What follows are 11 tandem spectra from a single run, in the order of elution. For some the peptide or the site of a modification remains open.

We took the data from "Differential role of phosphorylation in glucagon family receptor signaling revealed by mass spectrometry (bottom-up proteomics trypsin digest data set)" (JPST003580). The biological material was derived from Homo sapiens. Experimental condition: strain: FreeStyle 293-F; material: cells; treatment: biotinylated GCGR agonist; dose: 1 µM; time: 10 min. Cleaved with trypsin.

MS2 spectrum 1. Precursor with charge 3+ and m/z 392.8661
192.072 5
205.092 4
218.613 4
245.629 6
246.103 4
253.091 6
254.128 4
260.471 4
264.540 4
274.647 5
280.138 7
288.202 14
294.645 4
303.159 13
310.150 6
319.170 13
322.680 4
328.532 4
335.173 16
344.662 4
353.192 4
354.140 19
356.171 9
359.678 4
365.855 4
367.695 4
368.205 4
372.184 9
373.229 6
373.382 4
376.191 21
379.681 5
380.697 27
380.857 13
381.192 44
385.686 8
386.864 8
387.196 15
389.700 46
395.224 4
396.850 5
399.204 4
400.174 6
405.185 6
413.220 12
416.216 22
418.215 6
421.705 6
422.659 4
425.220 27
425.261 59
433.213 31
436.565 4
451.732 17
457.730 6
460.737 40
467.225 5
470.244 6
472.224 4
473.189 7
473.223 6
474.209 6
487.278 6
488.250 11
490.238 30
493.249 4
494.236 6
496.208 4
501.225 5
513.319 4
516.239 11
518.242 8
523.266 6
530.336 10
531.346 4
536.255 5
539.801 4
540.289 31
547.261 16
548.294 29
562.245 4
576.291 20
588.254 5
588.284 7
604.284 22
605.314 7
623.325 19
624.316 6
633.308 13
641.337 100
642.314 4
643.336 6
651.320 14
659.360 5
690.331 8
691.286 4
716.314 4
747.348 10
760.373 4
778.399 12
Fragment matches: 288.202 y(2) +LR | 425.261 y(3) +H | 540.289 y(4) +D | 641.337 y(5) +T | 778.399 y(6) +H | 389.700 y(6)(2+) | 425.220 y(7)(2+) +A | 460.737 y(8)(2+) +A | 536.255 b(5) | 523.266 y(4)-NH3 | 623.325 y(5)-H2O | 380.697 y(6)-H2O(2+) | 416.216 y(7)-H2O(2+) | 451.732 y(8)-H2O(2+) | 310.150 b(3)-H2O | 381.192 b(4)-H2O | 518.242 b(5)-H2O | 386.864 precursor-H2O(3+) | 387.196 precursor-NH3(3+) | 253.091 internal DH | 280.138 internal AAH | 354.140 internal HTD | 467.225 internal TDHL
Peptide call: [Carbamidomethyl]-QAAAHTDHLR
How sure: moderate

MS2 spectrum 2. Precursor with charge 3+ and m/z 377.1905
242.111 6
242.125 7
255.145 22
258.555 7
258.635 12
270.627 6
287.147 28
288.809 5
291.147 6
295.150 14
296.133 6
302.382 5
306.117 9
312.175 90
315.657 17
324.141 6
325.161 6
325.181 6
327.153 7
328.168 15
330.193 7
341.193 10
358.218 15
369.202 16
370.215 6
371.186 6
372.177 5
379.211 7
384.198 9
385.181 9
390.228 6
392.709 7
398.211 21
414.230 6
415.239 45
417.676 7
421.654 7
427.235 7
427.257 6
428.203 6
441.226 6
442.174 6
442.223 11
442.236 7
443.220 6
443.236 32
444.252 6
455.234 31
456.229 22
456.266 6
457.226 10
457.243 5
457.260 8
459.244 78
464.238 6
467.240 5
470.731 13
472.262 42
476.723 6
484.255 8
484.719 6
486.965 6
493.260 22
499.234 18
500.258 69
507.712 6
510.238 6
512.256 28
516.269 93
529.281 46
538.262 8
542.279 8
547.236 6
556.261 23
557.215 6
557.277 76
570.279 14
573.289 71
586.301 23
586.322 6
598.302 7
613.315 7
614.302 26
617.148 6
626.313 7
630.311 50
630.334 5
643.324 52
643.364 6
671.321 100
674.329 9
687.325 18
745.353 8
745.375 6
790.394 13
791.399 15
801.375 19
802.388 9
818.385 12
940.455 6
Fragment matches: -
Peptide call: unassigned

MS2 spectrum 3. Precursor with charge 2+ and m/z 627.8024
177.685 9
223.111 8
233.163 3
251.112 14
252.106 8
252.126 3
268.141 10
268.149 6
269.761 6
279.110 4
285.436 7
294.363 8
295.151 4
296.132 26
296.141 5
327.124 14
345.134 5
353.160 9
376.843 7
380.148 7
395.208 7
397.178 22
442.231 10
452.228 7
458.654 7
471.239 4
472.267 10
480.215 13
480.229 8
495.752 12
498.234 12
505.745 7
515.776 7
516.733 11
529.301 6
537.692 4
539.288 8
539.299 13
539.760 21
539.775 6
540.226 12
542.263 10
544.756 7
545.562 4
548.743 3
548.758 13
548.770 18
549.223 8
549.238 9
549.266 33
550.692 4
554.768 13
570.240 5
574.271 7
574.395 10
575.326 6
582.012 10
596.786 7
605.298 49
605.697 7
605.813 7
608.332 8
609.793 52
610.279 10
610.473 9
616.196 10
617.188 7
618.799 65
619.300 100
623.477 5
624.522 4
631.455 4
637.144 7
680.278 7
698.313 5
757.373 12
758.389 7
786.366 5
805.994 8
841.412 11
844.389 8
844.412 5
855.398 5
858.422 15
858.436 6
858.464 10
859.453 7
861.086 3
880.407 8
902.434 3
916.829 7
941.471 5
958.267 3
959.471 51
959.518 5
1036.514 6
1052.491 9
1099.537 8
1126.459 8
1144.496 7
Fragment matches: 539.299 y(5) | 757.373 y(7) +MS | 858.422 y(8) +T | 959.471 y(9) +T | 548.770 y(10)(2+) +H | 296.132 b(2) +[Carbamidomethyl]-TH | 397.178 b(3) +T | 498.234 b(4) +T | 295.151 y(2)-NH3 | 608.332 y(6)-H2O | 841.412 y(8)-NH3 | 941.471 y(9)-H2O | 471.239 y(9)-H2O(2+) | 539.760 y(10)-H2O(2+) | 480.215 b(4)-H2O | 268.141 a(2) | 618.799 precursor-H2O(2+) | 619.300 precursor-NH3(2+)
Peptide call: [Carbamidomethyl]-THTTMSGVAHR
How sure: weak
Runners-up: TH[Carbamidomethyl]TTMSGVAHR (very weak)
The fragments leave the site open.

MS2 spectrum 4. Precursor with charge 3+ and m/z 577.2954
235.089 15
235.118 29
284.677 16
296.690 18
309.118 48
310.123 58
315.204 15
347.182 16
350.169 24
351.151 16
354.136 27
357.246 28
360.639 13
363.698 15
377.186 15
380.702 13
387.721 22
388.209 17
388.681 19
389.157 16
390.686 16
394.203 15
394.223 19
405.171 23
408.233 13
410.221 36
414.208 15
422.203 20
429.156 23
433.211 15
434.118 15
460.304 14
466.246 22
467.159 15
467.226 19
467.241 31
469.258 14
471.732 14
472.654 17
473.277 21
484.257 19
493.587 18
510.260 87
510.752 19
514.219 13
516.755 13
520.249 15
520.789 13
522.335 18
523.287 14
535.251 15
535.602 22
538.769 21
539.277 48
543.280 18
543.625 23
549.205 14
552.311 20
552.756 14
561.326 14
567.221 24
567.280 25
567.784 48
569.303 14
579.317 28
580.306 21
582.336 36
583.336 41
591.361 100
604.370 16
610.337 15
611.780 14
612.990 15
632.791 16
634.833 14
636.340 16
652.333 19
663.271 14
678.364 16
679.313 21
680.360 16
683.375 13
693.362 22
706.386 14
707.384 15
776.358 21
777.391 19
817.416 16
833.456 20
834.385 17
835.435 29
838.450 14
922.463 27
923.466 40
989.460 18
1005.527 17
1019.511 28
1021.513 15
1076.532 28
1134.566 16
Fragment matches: -
Peptide call: no confident match

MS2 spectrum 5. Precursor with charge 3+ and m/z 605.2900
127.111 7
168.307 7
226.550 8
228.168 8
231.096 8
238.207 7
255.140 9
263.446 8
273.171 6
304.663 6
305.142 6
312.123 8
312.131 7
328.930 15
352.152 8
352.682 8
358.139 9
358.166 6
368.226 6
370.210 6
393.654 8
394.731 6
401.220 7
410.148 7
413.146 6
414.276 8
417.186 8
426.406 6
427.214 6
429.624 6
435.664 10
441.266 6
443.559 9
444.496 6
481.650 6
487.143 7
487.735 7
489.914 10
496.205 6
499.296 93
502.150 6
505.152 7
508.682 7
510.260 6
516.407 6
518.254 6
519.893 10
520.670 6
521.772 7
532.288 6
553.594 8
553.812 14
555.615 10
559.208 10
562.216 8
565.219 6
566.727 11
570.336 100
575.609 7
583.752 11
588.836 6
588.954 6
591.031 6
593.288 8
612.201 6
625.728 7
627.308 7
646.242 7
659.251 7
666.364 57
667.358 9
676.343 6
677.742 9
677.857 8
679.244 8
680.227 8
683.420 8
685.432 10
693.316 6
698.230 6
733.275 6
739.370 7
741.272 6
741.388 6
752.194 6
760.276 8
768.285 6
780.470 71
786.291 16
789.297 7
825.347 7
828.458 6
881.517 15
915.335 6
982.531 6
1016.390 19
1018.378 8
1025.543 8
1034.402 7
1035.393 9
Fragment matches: 499.296 y(5) | 570.336 y(6) +A | 683.420 y(7) +L | 780.470 y(8) +P | 881.517 y(9) +T | 441.266 y(9)(2+) | 559.208 b(6) | 646.242 b(7) +S | 733.275 b(8) +S | 1034.402 b(11) +AET | 368.226 y(3)-NH3 | 786.291 b(9)-H2O | 915.335 b(10)-H2O | 1016.390 b(11)-H2O
Peptide call: [Carbamidomethyl]-GGGSQDSSAETPLAGGLPR
How sure: very weak

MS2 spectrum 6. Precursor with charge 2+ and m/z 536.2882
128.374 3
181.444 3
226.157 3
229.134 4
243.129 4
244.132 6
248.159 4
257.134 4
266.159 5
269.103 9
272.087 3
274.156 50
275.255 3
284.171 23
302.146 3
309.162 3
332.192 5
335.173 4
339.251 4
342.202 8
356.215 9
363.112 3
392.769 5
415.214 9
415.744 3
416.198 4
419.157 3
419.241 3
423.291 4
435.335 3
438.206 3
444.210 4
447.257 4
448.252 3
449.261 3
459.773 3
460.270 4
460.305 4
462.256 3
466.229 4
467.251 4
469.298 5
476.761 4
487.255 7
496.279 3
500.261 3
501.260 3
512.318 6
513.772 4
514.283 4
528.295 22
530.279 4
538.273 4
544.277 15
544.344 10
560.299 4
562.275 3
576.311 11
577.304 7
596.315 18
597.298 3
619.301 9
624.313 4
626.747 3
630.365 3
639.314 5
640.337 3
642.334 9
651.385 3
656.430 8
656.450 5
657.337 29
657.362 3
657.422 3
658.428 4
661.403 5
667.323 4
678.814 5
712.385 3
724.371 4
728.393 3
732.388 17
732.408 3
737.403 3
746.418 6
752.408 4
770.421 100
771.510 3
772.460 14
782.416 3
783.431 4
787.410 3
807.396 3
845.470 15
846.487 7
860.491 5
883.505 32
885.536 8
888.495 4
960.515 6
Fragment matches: 284.171 y(2) +HK | 415.214 y(3) +M | 528.295 y(4) +I | 657.337 y(5) +E | 770.421 y(6) +L | 883.505 y(7) +I | 544.277 b(4) | 657.362 b(5) +I | 266.159 y(2)-H2O | 752.408 y(6)-H2O | 274.156 a(2) | 356.215 internal ILE | 469.298 internal ILEI | 487.255 internal LEIM
Peptide call: [Carbamidomethyl]-MILEIMHK
How sure: strong
Runners-up: M[Carbamidomethyl]ILEIMHK (very weak)
The fragments leave the site open.
Formula: C47H82N12O12S2
Error: +0.2 ppm
Stretches of unproven order: H7-K8

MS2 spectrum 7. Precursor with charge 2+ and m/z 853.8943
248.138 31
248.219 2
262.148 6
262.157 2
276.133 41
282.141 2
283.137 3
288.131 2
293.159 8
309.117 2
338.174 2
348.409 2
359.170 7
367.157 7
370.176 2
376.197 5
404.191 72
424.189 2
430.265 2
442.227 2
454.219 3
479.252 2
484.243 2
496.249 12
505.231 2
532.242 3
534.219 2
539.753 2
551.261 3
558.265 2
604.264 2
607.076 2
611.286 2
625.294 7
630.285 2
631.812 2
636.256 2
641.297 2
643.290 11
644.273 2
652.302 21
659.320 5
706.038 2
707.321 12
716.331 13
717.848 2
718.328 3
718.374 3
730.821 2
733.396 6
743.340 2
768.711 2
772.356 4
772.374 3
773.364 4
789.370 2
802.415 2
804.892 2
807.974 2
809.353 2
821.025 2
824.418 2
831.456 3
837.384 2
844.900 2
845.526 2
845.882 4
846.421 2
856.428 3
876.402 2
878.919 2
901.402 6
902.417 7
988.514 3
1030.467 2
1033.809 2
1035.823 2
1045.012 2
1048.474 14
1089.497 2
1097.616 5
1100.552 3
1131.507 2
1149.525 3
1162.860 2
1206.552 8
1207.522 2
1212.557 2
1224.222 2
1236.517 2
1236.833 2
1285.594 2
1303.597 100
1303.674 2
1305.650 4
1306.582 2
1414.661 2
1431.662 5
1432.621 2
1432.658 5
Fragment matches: 262.148 y(2) +SR | 496.249 y(4) +YA | 625.294 y(5) +E | 772.356 y(6) +F | 901.402 y(7) +E | 1048.474 y(8) +F | 1149.525 y(9) +T | 1206.552 y(10) +G | 1303.597 y(11) +P | 652.302 y(11)(2+) | 1431.662 y(12) +Q | 716.331 y(12)(2+) | 276.133 b(2) +[Carbamidomethyl]-FA | 404.191 b(3) +Q | 558.265 b(5) +PG | 659.320 b(6) +T | 1030.467 y(8)-H2O | 1131.507 y(9)-H2O | 1285.594 y(11)-H2O | 643.290 y(11)-H2O(2+) | 707.321 y(12)-H2O(2+) | 743.340 y(13)-NH3(2+) | 641.297 b(6)-H2O | 789.370 b(7)-NH3 | 248.138 a(2) | 376.197 a(3) | 844.900 precursor-H2O(2+) | 424.189 internal FEF | 532.242 internal PGTFE | 773.364 y(6) isotope | 1432.658 y(12) isotope
Peptide call: [Carbamidomethyl]-FAQPGTFEFEYASR
How sure: moderate

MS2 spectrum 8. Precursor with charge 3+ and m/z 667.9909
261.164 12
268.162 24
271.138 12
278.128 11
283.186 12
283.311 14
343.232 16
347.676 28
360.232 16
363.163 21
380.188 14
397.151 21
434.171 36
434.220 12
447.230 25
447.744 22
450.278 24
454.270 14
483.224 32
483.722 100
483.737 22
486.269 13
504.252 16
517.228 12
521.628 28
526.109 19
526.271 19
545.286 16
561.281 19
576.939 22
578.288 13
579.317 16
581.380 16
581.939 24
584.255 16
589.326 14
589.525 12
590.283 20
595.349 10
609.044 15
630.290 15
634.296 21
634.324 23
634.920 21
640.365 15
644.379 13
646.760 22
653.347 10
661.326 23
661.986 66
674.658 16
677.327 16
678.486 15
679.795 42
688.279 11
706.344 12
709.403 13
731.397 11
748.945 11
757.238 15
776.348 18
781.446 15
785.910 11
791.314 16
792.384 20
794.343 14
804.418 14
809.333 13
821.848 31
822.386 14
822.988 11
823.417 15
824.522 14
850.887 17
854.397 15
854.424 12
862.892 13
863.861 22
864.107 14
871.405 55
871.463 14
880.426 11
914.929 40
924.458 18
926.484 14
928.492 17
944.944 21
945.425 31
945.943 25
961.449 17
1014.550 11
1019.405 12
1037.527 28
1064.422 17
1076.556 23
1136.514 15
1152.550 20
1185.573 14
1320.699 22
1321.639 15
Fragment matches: 450.278 y(3) +FKR | 579.317 y(4) +E | 347.676 y(5)(2+) +D | 924.458 y(7) +TE | 1037.527 y(8) +I | 679.795 y(11)(2+) +PAD[Cation:Ca] | 871.405 y(15)(2+) | 944.944 y(16)(2+) +F | 261.164 b(2) +LF | 360.232 b(3) +V | 644.379 b(6) +GNL | 677.327 y(5)-NH3 | 862.892 y(15)-NH3(2+) | 661.986 precursor-H2O(3+)
Peptide call: LFVGNLPADITEDEFKR with a calcium ion in place of two protons (+37.947 Da) (unlocalised)
How sure: strong

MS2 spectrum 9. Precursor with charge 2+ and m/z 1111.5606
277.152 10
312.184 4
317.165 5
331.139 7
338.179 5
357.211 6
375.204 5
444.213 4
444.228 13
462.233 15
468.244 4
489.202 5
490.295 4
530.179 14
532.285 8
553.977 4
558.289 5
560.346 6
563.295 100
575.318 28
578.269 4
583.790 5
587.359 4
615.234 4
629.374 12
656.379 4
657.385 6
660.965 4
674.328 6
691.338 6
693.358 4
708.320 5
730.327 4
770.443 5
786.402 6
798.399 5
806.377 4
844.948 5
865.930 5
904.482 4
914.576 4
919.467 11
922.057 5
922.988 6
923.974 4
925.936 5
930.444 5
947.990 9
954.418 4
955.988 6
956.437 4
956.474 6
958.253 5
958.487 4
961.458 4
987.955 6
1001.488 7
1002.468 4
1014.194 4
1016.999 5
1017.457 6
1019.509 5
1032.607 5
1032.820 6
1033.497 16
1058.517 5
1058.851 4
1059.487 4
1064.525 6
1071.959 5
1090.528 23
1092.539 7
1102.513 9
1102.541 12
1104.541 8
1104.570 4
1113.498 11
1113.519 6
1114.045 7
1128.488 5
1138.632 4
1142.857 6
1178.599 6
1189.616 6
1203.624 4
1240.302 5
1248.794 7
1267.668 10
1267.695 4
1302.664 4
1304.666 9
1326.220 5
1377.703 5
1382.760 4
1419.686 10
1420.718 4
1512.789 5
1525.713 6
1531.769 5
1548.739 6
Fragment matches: 338.179 y(2) +YR | 563.295 y(4) +PQ | 691.338 y(5) +Q | 806.377 y(6) +D | 919.467 y(7) +I | 1033.497 y(8) +N | 1090.528 y(9) +G | 1203.624 y(10) +L | 1304.666 y(11) +T | 1419.686 y(12) +D | 1548.739 y(13) +E | 462.233 b(4) | 575.318 b(5) +L | 1019.509 b(9) | 1189.616 b(11) +LG | 1531.769 b(14) +NID | 674.328 y(5)-NH3 | 331.139 b(3)-H2O | 444.228 b(4)-H2O | 558.289 b(5)-NH3 | 656.379 b(6)-H2O | 786.402 b(7)-NH3 | 1001.488 b(9)-H2O | 1002.468 b(9)-NH3 | 1102.541 precursor-H2O(2+)
Peptide call: NFSLLVEDTLGNIDQPQYR
How sure: very strong
Formula: C98H152N26O33
Error: +2.3 ppm
Specificity: one end was not made by the enzyme
Stretches of unproven order: N1-L4, P16-Q17, Y18-R19

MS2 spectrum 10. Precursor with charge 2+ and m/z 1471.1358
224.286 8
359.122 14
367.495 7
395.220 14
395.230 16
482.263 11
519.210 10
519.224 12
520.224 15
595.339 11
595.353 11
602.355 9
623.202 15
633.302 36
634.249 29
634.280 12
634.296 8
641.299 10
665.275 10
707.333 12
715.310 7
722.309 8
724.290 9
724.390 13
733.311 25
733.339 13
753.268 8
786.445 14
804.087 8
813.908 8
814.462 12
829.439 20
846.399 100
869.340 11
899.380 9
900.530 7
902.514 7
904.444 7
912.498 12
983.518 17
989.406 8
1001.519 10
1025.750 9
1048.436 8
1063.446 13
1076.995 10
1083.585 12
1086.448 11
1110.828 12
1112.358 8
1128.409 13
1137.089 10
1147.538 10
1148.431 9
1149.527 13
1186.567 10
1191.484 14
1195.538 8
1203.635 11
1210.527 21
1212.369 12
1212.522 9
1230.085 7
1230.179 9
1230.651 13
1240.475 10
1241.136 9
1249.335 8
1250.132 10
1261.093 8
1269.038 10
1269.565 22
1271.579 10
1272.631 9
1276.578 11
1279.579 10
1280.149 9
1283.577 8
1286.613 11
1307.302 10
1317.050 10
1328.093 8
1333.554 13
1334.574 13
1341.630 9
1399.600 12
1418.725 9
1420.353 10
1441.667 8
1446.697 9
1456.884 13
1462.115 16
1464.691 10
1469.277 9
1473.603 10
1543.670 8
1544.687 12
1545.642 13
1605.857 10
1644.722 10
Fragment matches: 395.230 y(3) +FTK | 482.263 y(4) +S | 595.339 y(5) +L | 724.390 y(6) +E | 1269.565 y(11) | 1048.436 y(18)(2+) | 1269.038 y(22)(2+) | 1333.554 y(23)(2+) +E | 519.224 b(4) | 634.249 b(5) +D | 733.311 b(6) +V | 846.399 b(7) +I | 1063.446 b(9) +GC[Carbamidomethyl] | 1210.527 b(10) +F | 1543.670 b(13) +ADF | 715.310 b(6)-H2O | 1462.115 precursor-H2O(2+) | 359.122 internal END | 1544.687 b(13) isotope
Peptide call: [Carbamidomethyl]-FAENDVIGC[Carbamidomethyl]FADFEC[Carbamidomethyl]GNDVELSFTK
How sure: moderate

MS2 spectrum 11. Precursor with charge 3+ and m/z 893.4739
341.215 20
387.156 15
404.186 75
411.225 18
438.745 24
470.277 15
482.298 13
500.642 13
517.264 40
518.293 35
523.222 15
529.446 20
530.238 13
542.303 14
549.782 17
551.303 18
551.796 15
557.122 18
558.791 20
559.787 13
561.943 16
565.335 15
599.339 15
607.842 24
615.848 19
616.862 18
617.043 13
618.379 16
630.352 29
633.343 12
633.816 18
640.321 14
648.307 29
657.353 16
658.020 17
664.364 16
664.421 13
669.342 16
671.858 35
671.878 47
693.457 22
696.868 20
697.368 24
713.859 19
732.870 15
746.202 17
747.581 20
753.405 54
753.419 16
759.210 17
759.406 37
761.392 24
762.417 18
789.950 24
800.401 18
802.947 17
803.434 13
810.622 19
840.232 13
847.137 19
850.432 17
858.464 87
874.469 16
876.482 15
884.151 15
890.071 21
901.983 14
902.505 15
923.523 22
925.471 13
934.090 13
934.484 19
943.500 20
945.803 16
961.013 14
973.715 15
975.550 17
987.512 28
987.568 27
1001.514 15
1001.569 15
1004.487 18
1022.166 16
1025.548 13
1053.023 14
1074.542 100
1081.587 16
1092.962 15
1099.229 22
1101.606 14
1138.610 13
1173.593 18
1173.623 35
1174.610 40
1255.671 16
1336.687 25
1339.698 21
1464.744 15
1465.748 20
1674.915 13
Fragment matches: 404.186 y(3) +NDR | 517.264 y(4) +I | 630.352 y(5) +I | 759.406 y(6) +E | 858.464 y(7) +V | 987.512 y(8) +E | 1074.542 y(9) +S | 1173.623 y(10) +V | 1336.687 y(11) +Y | 1464.744 y(12) +Q | 732.870 y(12)(2+) | 648.307 b(6) | 761.392 b(7) +L | 874.469 b(8) +L | 987.568 b(9) +I | 1101.606 b(10) +N | 551.303 b(10)(2+) | 607.842 b(11)(2+) +L | 671.878 b(12)(2+) +Q | 753.405 b(13)(2+) +Y | 802.947 b(14)(2+) +V | 1081.587 b(19)(2+) | 387.156 y(3)-NH3 | 542.303 b(10)-H2O(2+) | 599.339 b(11)-NH3(2+) | 1674.915 b(15)-NH3 | 901.983 b(16)-H2O(2+) | 341.215 internal LIN | 1465.748 y(12) isotope
Peptide call: PNHADILLINLQYVSEVEIINDR
How sure: very strong
Formula: C119H192N32O38
Error: -2.9 ppm
Stretches of unproven order: P1-I6, N21-R23